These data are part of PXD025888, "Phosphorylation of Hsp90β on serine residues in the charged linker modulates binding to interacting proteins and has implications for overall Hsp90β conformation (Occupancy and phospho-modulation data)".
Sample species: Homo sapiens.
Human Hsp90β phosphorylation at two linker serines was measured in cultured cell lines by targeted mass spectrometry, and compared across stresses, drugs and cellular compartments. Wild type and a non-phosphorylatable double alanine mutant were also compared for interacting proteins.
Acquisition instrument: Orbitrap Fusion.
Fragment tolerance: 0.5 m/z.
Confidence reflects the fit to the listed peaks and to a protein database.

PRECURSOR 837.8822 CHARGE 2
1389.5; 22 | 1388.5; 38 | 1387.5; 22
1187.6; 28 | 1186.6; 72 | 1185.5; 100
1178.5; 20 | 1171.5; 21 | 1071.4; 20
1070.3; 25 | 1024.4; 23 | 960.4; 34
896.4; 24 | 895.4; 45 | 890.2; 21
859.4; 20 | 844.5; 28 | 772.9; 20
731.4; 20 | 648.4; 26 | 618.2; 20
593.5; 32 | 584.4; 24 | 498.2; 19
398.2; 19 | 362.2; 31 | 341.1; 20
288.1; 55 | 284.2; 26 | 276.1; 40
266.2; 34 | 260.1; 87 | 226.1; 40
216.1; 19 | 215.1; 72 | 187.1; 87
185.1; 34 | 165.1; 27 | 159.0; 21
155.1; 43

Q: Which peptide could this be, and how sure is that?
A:
  TWTDFEHMETIEK[Label:13C(6)15N(2)] [99%]

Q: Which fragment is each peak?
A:
y1 155.1
W immonium 159.0
a2 260.1
y2-18 266.2
y2 284.2
b2 288.1
y4 498.2
y7 895.4
y7 13C 896.4
y8 1024.4
y9 1171.5
y11 1387.5